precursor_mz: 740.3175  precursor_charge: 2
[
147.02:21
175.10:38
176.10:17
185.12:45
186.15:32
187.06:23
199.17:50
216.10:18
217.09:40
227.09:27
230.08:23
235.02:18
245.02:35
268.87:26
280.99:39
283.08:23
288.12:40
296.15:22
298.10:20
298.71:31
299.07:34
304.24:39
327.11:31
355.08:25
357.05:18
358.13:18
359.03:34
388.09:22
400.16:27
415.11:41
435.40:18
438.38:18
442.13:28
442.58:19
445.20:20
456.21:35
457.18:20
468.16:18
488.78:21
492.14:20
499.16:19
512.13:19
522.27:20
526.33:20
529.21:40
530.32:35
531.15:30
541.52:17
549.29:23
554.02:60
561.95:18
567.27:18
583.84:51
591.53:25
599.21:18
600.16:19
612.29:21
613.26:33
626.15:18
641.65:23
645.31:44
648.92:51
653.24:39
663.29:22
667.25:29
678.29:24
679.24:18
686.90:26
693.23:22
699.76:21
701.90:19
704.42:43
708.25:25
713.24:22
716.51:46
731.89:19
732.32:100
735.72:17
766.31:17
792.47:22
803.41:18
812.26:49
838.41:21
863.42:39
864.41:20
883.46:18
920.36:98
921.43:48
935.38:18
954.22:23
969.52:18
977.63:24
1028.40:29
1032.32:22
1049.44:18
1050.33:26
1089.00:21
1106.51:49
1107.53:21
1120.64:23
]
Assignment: DEEGEGMSDIELR
Estimated probability: 99%
Also possible: none found
Modified residues: none
Molecular formula: C58H94N16O27S
Precursor mass error: +0.6 ppm
Explained intensity: 27%
Protein: Cytochrome P450 (Tery_0181, Q11A02)
Protein positions: 237-249
Organism: Trichodesmium erythraeum
Neutral mass: 1478.620 Da
Labelled peaks: 732.32 -> y6+, 920.36 -> y8+, 554.02 -> y10++, 1106.51 -> y10+, 921.43 -> y8+ M+1, 645.31 -> y5+, 217.09 -> a2+, 288.12 -> y2+, 863.42 -> y7+, 175.10 -> y1+, 245.02 -> b2+, 530.32 -> y4+, 227.09 -> b2-H2O+, 400.16 -> y3-NH3+, 1107.53 -> y10+ M+1, 864.41 -> y7+ M+1, 599.21 -> b6-H2O+, 1049.44 -> y9+

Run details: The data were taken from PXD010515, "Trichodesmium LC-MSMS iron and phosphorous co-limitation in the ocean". Sample species: Trichodesmium erythraeum IMS101. Recorded for this sample: strain: IMS101. Cleavage enzyme: trypsin. The peptides were measured on Orbitrap Fusion. The fragment scans are low resolution (about ±0.5 m/z).